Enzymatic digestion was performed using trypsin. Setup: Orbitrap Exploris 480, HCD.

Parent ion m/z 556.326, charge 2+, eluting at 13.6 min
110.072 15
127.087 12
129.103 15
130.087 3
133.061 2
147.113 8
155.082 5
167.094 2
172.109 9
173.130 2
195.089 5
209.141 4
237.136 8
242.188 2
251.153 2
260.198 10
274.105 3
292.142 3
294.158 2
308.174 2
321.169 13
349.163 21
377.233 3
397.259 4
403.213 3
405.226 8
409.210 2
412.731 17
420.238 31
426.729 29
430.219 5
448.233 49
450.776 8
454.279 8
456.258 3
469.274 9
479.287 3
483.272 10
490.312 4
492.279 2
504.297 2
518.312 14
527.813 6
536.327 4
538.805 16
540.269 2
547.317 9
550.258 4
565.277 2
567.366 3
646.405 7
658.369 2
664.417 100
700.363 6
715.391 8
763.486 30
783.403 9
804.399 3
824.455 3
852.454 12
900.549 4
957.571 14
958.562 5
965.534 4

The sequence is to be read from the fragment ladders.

With m/z 556.326 and charge 2+, the precursor has a neutral mass of 1110.637 Da.

y ions read from the C-terminal end; the starting point is water plus a proton (19.018):
y1 147.113: +128.095 = K
y2 260.198: +113.085 = L/I
y3 397.259: +137.061 = H
y4 454.279: +57.020 = G
y5 567.366: +113.087 = L/I
y6 664.417: +97.051 = P
y7 763.486: +99.069 = V
y8 900.549: +137.063 = H
y9 957.571: +57.022 = G
Remainder from the last y ion to MH+: 154.07 = a gap that could be G + P

From the N-terminus, the b series, with one proton (1.007) as its origin:
b2 155.082: +154.075 = a gap that could be G + P
b4 349.163: +194.081 = a gap that could be G + H
b5 448.233: +99.070 = V
b7 658.369: +210.136 = a gap that could be L/I + P
b8 715.391: +57.022 = G
b9 852.454: +137.063 = H
b10 965.534: +113.080 = L/I
MH+ minus water minus the last b ion: 128.10 = K

Sequence with mass gaps: [gap 154.075]GHVPLGHLK. Mass does not tell L from I, so L stands for either.

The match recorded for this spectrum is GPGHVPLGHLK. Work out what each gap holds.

GP accounts for the 154.075 gap (calc. 154.074).
The whole peptide comes to 1110.630 Da, against 1110.637 measured.

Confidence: very strong
Identified fragments: H immonium = 110.072, a2 = 127.087, y1-H2O = 129.103, y1-NH3 = 130.087, y1 = 147.113, b2 = 155.082, int(GH-CO) = 167.094, int(GH) = 195.089, int(HV-CO) = 209.141, int(HV) = 237.136, y2-H2O = 242.188, int(HL) = 251.153, y2 = 260.198, int(PGH) = 292.142, int(GHV) = 294.158, int(LGH) = 308.174, a4 = 321.169, b4 = 349.163, y3 = 397.259, int(PLGH) = 405.226, a5 = 420.238, b9^2 = 426.729, b5-H2O = 430.219, b5 = 448.233, y8^2 = 450.776, y4 = 454.279, y9^2 = 479.287, b10^2 = 483.272, int(PLGHL) = 518.312, y10^2 = 527.813, p-H2O^2 = 547.317, y5 = 567.366, b7 = 658.369, y6 = 664.417, b8 = 715.391, y7 = 763.486, a9 = 824.455, b9 = 852.454, y8 = 900.549, y9 = 957.571, b10 = 965.534